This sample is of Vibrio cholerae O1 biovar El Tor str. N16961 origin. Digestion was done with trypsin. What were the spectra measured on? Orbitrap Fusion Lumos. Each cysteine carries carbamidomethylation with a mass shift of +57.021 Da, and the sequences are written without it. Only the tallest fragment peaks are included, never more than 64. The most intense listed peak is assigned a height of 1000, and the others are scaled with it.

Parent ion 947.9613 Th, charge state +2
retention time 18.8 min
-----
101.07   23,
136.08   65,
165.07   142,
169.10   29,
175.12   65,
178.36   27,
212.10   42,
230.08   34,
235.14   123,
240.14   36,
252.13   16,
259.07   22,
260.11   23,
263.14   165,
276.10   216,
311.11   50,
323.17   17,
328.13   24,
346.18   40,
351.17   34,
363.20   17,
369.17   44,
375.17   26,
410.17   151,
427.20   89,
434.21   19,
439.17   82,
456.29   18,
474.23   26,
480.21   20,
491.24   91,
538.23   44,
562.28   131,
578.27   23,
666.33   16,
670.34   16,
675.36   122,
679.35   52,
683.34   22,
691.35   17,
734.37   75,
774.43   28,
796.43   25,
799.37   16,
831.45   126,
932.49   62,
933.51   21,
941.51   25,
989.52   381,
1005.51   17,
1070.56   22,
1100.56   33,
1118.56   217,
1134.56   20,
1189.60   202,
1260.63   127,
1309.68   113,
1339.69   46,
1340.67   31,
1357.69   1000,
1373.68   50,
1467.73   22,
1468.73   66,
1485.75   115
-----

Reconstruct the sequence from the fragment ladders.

Converting the precursor at m/z 947.9613 (2+) to neutral mass gives 1893.908 Da.

y series | from C-terminus | start H2O + H+ (19.018):
y1 175.12: +156.10 = R
y? 434.21: +259.09 = a gap that may be C(+57.02) + V, or M + Q (this step gives no order)
y? 491.24: +57.03 = G
y? 562.28: +71.04 = A
y? 675.36: +113.08 = L/I
y? 774.43: +99.07 = V
y? 831.45: +57.02 = G
y? 932.49: +101.04 = T
y? 989.52: +57.03 = G
y? 1118.56: +129.04 = E
y? 1189.60: +71.04 = A
y? 1260.63: +71.03 = A
y? 1357.69: +97.06 = P
y? 1485.75: +128.06 = Q
Last y ion to MH+: 409.17 = a stretch of undetermined residues

b ladder from the N-terminus, baseline proton = 1.007:
b2 263.14: +262.13 = a gap that may be V + Y (this step gives no order)
b3 410.17: +147.03 = M(+15.99)
b4 538.23: +128.06 = Q

These steps get as far as [262.13 Da]M[+15.9949]QPAAEGTGVLAG[259.09 Da]R, leaving the gaps open. I and L are not distinguished.

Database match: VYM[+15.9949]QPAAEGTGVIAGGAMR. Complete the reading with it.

262.13: VY, 262.132 by calculation
259.09: GAM, 259.099 by calculation
Total: 1893.908 Da calculated, 1893.908 Da from the precursor.

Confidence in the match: high, 99%
Explained peaks: Q immonium 101.07 | Y immonium 136.08 | PA internal 169.10 | y1 175.12 | a2 235.14 | PAA internal 240.14 | GAM internal 260.11 | b2 263.14 | M[+15.9949]Q internal 276.10 | YM[+15.9949] internal 311.11 | b3-CH4SO 346.18 | PAAE internal 369.17 | b3 410.17 | y4 434.21 | YM[+15.9949]Q internal 439.17 | b4-CH4SO 474.23 | y5 491.24 | b4 538.23 | y6 562.28 | y15-H2O++ 670.34 | y7 675.36 | y15++ 679.35 | y16-H2O++ 734.37 | y8 774.43 | y9 831.45 | y10 932.49 | y11 989.52 | y12-H2O 1100.56 | y12 1118.56 | y13 1189.60 | y14 1260.63 | y15-H2O 1339.69 | y15-NH3 1340.67 | y15 1357.69 | y16-H2O 1467.73 | y16-NH3 1468.73 | y16 1485.75